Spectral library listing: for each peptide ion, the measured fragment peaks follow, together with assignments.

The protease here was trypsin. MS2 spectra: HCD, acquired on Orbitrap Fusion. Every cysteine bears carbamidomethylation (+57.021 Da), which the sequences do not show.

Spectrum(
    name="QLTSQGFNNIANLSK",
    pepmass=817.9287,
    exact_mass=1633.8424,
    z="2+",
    mz=[136.075,147.112,159.092,169.133,171.112,173.128,173.459,175.119,183.112,185.165,187.144,197.128,198.087,199.180,201.123,207.112,212.103,214.155,215.139,216.098,217.082,224.139,225.123,226.118,228.134,231.097,233.164,234.144,242.150,243.134,244.092,245.076,249.160,254.150,261.159,312.155,325.187,326.171,330.165,343.197,347.229,377.182,395.194,461.272,532.308,598.283,640.278,677.329,753.361,779.360,810.928,843.432,873.476,1077.567,1081.578,1100.555,1101.541,1102.527,1122.538,1173.559,1292.658,1296.664,1393.707,1397.713],
    I=[0.916,0.712,0.175,0.189,0.181,0.699,0.407,0.350,0.232,0.295,0.254,0.977,0.200,0.280,0.517,0.213,0.201,1.000,0.460,0.346,0.237,0.219,0.258,0.208,0.229,0.257,0.395,0.725,0.555,0.221,0.245,0.193,0.239,0.224,0.321,0.402,0.300,0.878,0.230,0.346,0.255,0.211,0.208,0.362,0.597,0.222,0.311,0.360,0.291,0.186,0.217,0.239,0.246,0.632,0.274,0.265,0.198,0.265,0.185,0.374,0.271,0.185,0.319,0.248],
    ann=["","y1+","","","","","","","","","","","","","","","","a2+","","","","b2-H2O+","b2-NH3+","","","","","y2+","b2+","","","","","","","","b3-H2O+","b3-NH3+","","b3+","y3+","","","y4+","y5+","b6-NH3+","","","","","","","y8+","y10+","","","","","","","y12+","","y13+",""]
)
Est. probability: 99%

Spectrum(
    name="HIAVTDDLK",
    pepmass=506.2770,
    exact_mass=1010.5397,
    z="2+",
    mz=[110.071,120.081,129.102,130.086,136.076,143.118,147.113,157.134,159.076,159.113,169.133,171.113,173.128,175.119,178.134,185.128,185.165,187.107,187.144,197.128,199.180,201.123,215.139,223.155,225.160,228.134,240.134,242.150,242.186,249.160,251.150,258.145,260.197,270.181,272.160,275.171,304.177,322.187,329.182,332.109,341.218,375.224,413.730,417.221,421.256,451.719,482.742,502.215,504.349,530.305,587.326,591.299,615.298,637.331,674.358,690.367,745.395,752.357,761.404,789.385,844.463,865.439,874.487,915.500],
    I=[0.669,0.118,0.472,0.230,0.209,0.483,0.476,0.054,0.080,0.099,0.080,0.729,0.099,0.159,0.086,0.045,0.063,0.071,0.104,0.065,0.072,0.085,0.058,0.966,0.156,0.053,0.062,0.066,0.069,0.049,0.605,0.085,0.458,0.253,0.045,0.049,0.102,0.104,0.101,0.092,0.058,0.099,0.064,0.225,0.086,0.059,0.056,0.076,0.084,0.086,0.344,0.091,0.051,0.056,0.843,0.083,1.000,0.310,0.757,0.046,0.423,0.045,0.247,0.118],
    ann=["immonium H","","y1-H2O+","y1-NH3+","","int(AV-CO)","y1+","int(IA-CO)","","","","int(AV)","int(VT-CO)","","","int(IA)","","","","","","int(VT)","","a2+","","","","","y2-H2O+","","b2+","","y2+","","int(AVT)","","b3-H2O+","b3+","","int(TDD)","","y3+","","","b4+","","","","","","","y5+","","b6+","","y6+","","b7+","y7+","","","b8+","y8+",""]
)
Est. probability: 99%